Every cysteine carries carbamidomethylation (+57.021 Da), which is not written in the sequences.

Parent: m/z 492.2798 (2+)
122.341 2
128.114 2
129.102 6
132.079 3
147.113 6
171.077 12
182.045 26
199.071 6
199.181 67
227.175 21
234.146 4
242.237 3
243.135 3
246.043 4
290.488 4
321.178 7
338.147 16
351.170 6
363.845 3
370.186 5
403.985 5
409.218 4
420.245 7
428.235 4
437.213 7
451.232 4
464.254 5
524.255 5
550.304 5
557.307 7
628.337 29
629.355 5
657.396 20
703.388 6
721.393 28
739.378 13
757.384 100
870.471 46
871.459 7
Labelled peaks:
y1-H2O	129.102
y1	147.113
a2	199.181
b2	227.175
y2	234.146
internal LE	243.135
y3	321.178
internal EAH	338.147
y7-H2O++	370.186
y4	420.245
internal EAHV	437.213
internal LEAH	451.232
y5	557.307
y6	628.337
y7-H2O	739.378
y7	757.384
y8	870.471
Candidates, best first:
1. LLEAHVSSK: almost certain, 99%
Modified residues: none; Formula: C43H74N12O14; Calculated mass: 982.5447 Da; Precursor mass error: +0.3 ppm; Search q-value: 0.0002; Species: Trichoplusia ni; Measured neutral mass: 982.545 Da; Order not fixed by the main ion series: none

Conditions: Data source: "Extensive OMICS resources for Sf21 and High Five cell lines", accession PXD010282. Species in the dataset: Spodoptera frugiperda and Trichoplusia ni. Conditions of this sample: strain: High Five; material: cells; extract: tryptic peptides, high pH reversed-phase prefractionated; method: MaxQuant Andromeda peak list, HCD FTMS. Proteins were subjected to digestion with trypsin. Fragments with a clear isotope pattern were recalculated as singly charged ions.